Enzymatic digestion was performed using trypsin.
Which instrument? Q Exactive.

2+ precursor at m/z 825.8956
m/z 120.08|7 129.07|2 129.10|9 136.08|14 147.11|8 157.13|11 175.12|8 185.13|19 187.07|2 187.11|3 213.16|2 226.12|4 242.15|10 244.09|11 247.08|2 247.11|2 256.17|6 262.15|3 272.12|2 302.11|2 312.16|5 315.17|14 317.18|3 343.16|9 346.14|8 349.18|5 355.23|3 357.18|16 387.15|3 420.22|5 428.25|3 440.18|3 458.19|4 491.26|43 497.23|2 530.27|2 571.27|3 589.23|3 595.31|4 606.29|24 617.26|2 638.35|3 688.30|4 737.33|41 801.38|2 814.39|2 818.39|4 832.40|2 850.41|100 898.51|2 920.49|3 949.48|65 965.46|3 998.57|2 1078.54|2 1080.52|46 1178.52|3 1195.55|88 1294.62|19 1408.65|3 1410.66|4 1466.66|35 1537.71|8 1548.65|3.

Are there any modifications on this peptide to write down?
The answer is no.

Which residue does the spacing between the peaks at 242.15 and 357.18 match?
The two peaks differ by 115.03; this matches aspartate (D), residue mass 115.03.

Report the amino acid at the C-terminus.
Arginine, symbol R.

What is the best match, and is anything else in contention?
#1 IAGDVDMVLMDAASSR, probability 99%

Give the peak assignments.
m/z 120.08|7 [unknown] 129.07|2 [internal AG] 129.10|9 [unknown] 136.08|14 [unknown] 147.11|8 [unknown] 157.13|11 [a2] 175.12|8 [y1] 185.13|19 [b2] 187.07|2 [internal DA] 187.11|3 [unknown] 213.16|2 [internal VL] 226.12|4 [unknown] 242.15|10 [b3] 244.09|11 [internal AGD] 247.08|2 [internal DM] 247.11|2 [unknown] 256.17|6 [unknown] 262.15|3 [y2] 272.12|2 [internal GDV] 302.11|2 [unknown] 312.16|5 [unknown] 315.17|14 [unknown] 317.18|3 [unknown] 343.16|9 [internal AGDV] 346.14|8 [internal VDM] 349.18|5 [y3] 355.23|3 [unknown] 357.18|16 [b4] 387.15|3 [internal GDVD] 420.22|5 [y4] 428.25|3 [unknown] 440.18|3 [unknown] 458.19|4 [unknown] 491.26|43 [y5] 497.23|2 [unknown] 530.27|2 [unknown] 571.27|3 [b6] 589.23|3 [unknown] 595.31|4 [unknown] 606.29|24 [y6] 617.26|2 [unknown] 638.35|3 [unknown] 688.30|4 [unknown] 737.33|41 [y7] 801.38|2 [b8] 814.39|2 [unknown] 818.39|4 [unknown] 832.40|2 [y8-H2O] 850.41|100 [y8] 898.51|2 [unknown] 920.49|3 [unknown] 949.48|65 [y9] 965.46|3 [unknown] 998.57|2 [unknown] 1078.54|2 [unknown] 1080.52|46 [y10] 1178.52|3 [y11-NH3] 1195.55|88 [y11] 1294.62|19 [y12] 1408.65|3 [unknown] 1410.66|4 [unknown] 1466.66|35 [y14] 1537.71|8 [y15] 1548.65|3 [unknown].

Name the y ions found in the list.
y1, y2, y3, y4, y5, y6, y7, y8, y9, y10, y11, y12, y14 and y15.